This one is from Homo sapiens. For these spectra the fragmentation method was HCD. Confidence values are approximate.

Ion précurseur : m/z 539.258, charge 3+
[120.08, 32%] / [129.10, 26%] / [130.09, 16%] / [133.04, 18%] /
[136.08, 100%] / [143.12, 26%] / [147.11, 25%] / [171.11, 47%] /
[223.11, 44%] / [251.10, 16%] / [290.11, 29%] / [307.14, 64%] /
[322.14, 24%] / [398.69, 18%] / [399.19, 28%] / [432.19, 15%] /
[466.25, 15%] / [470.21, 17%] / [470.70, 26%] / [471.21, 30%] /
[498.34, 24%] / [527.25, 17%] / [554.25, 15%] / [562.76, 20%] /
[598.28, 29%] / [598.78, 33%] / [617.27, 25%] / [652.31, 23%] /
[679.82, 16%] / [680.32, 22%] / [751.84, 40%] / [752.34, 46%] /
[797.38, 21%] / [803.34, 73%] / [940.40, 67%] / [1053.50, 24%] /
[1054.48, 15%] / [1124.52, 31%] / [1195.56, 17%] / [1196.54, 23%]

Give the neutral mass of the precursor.
1614.752 Da; that is (m/z − 1.00728) times 3.

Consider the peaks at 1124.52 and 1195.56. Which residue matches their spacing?
The match is alanine (A): gap 71.04, residue mass 71.04.

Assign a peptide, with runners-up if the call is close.
LGSYAALHGEFYC[+57.0215]K (confidence 0.99)

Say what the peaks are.
* 120.08 = imm F
* 129.10 = y1-H2O
* 130.09 = y1-NH3
* 133.04 = imm C(cam)
* 136.08 = imm Y
* 143.12 = a2
* 147.11 = y1
* 171.11 = b2
* 223.11 = int. SY-CO
* 251.10 = int. SY
* 290.11 = y2-NH3
* 307.14 = y2
* 322.14 = int. SYA
* 470.21 = y3
* 470.70 = y7++
* 471.21 = y7++ isotope
* 527.25 = y8++
* 554.25 = y9-NH3++
* 562.76 = y9++
* 598.28 = y10++
* 598.78 = y10++ isotope
* 617.27 = y4
* 679.82 = y11++
* 680.32 = y11++ isotope
* 751.84 = y13++
* 752.34 = y13++ isotope
* 803.34 = y6
* 940.40 = y7
* 1124.52 = y9
* 1195.56 = y10

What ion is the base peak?
The ion imm Y accounts for m/z 136.08: the immonium ion of tyrosine.

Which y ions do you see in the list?
y1, y2, y3, y4, y6, y7, y8, y9, y10, y11 and y13.

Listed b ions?
b2.